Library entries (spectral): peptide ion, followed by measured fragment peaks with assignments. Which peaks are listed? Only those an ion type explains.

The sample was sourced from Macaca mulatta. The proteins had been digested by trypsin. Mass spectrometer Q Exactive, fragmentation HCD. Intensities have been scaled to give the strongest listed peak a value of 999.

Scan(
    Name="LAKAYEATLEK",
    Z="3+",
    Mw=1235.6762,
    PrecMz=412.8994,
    mz=[102.06, 129.10, 130.09, 136.08, 147.11, 157.13, 185.13, 258.15, 276.16, 389.24, 490.29, 561.33, 853.43, 906.46, 924.47],
    relInt=[242, 999, 213, 173, 327, 636, 198, 129, 153, 118, 111, 116, 42, 41, 110],
    assignment=["immonium E", "y1-H2O+", "y1-NH3+", "immonium Y", "y1+", "a2+", "b2+", "y2-H2O+", "y2+", "y3+", "y4+", "y5+", "y7+", "y8-H2O+", "y8+"]
)
Est. probability: 0.99

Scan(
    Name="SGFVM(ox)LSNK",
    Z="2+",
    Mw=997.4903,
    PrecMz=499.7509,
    mz=[117.07, 120.08, 129.10, 130.09, 145.06, 147.11, 201.12, 244.13, 247.11, 261.13, 261.15, 274.12, 292.13, 348.19, 461.27, 544.31, 608.31, 643.38, 707.38],
    relInt=[33, 999, 252, 109, 44, 182, 13, 13, 47, 16, 30, 13, 86, 58, 47, 47, 125, 43, 72],
    assignment=["a2+", "immonium F", "y1-H2O+", "y1-NH3+", "b2+", "y1+", "internal LS", "y2-NH3+", "internal VM(ox)", "internal M(ox)L", "y2+", "b3-H2O+", "b3+", "y3+", "y4+", "y5-CH4SO+", "y5+", "y6-CH4SO+", "y6+"]
)
Est. probability: 0.99

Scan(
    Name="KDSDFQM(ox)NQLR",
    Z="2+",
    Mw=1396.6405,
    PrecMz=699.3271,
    mz=[101.07, 120.08, 175.12, 226.12, 227.10, 244.13, 288.21, 416.26, 446.19, 530.31, 613.34, 667.33, 677.33, 690.32, 690.82, 741.39, 888.47, 952.47, 1090.53, 1154.51, 1205.55, 1269.56],
    relInt=[725, 457, 244, 194, 51, 169, 43, 48, 214, 59, 66, 999, 46, 47, 192, 132, 128, 168, 239, 48, 217, 163],
    assignment=["immonium Q", "immonium F", "y1+", "b2-H2O+", "b2-NH3+", "b2+", "y2+", "y3+", "b4+", "y4+", "y5-CH4SO+", "p-CH4SO++", "y5+", "p-H2O++", "p-NH3++", "y6-CH4SO+", "y7-CH4SO+", "y7+", "y9-CH4SO+", "y9+", "y10-CH4SO+", "y10+"]
)
Est. probability: 0.99

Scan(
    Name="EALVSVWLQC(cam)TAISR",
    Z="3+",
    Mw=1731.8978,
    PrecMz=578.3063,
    mz=[159.09, 173.09, 175.12, 201.09, 213.16, 242.15, 262.15, 296.16, 314.17, 373.19, 375.23, 409.20, 446.27, 482.26, 547.32, 581.33, 707.35, 835.41, 948.49],
    relInt=[847, 198, 341, 411, 84, 124, 200, 122, 125, 123, 334, 153, 384, 360, 651, 156, 999, 670, 354],
    assignment=["immonium W", "a2+", "y1+", "b2+", "internal LV", "internal LQ", "y2+", "b3-H2O+", "b3+", "internal SVW", "y3+", "y7-H2O++", "y4+", "b5-H2O+", "y5+", "b6-H2O+", "y6+", "y7+", "y8+"]
)
Est. probability: 0.99

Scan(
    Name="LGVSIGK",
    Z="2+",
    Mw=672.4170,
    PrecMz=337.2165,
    mz=[129.10, 130.09, 143.12, 147.11, 157.10, 171.11, 173.13, 186.12, 187.11, 201.12, 204.13, 226.12, 244.13, 317.22, 329.22, 339.20, 357.21, 404.25, 503.32, 560.34],
    relInt=[247, 82, 132, 118, 77, 289, 150, 97, 34, 22, 608, 71, 143, 222, 23, 118, 22, 508, 250, 999],
    assignment=["y1-H2O+", "y1-NH3+", "a2+", "y1+", "internal GV", "b2+", "internal SI-CO", "y2-H2O+", "y2-NH3+", "internal SI", "y2+", "internal GVS-H2O", "internal GVS", "y3+", "a4+", "b4-H2O+", "b4+", "y4+", "y5+", "y6+"]
)
Est. probability: 0.99

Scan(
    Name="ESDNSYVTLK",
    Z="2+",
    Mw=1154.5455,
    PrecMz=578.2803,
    mz=[102.06, 129.10, 130.09, 136.08, 147.11, 189.09, 199.07, 202.08, 203.07, 217.08, 230.08, 260.20, 361.24, 460.31, 505.24, 515.18, 623.38, 710.41, 807.42, 824.45, 939.47],
    relInt=[389, 483, 462, 243, 999, 409, 272, 90, 81, 262, 80, 449, 870, 340, 75, 254, 310, 552, 92, 91, 84],
    assignment=["a1+", "y1-H2O+", "y1-NH3+", "immonium Y", "y1+", "a2+", "b2-H2O+", "internal NS", "internal SD", "b2+", "internal DN", "y2+", "y3+", "y4+", "y9-NH3++", "b5-H2O+", "y5+", "y6+", "y7-NH3+", "y7+", "y8+"]
)
Est. probability: 0.99